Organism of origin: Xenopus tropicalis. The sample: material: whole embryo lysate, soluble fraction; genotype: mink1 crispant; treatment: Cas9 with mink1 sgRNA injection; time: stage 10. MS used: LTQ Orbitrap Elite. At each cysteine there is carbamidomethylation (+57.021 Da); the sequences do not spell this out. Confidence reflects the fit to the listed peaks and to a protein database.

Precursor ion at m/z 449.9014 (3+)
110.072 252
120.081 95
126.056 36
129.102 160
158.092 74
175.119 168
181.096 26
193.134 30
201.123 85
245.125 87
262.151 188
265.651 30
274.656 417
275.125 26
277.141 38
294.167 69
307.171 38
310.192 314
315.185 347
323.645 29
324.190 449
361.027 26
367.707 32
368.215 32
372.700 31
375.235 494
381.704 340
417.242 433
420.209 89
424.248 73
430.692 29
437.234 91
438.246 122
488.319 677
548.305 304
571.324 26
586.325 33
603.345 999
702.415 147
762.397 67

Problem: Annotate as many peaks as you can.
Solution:
ion	m/z
y5	603.35
y4	488.32
y3	375.24
b6-H3PO4++	324.19
precursor-H3PO4+++	417.24
b5-H3PO4++	274.66
b7-H3PO4++	381.70
b5-H3PO4	548.31
Imm-H	110.07
y2	262.15
y1	175.12
y6	702.42
b8-H3PO4++	438.25
b4-H3PO4	420.21
y2-NH3	245.13
LS internal	201.12
y1-NH3	158.09
b2	294.17
b7-H3PO4	762.40
b2-NH3	277.14
y5-NH3	586.33
b7++	430.69
b5++	323.65

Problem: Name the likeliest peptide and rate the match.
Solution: HRGS[+79.9663]KVDLLSR (0.99)

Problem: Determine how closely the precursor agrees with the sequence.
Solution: Calculated m/z 449.9013 implies an error of +0.3 ppm.

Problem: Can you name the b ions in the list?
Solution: b2, b5 and b7.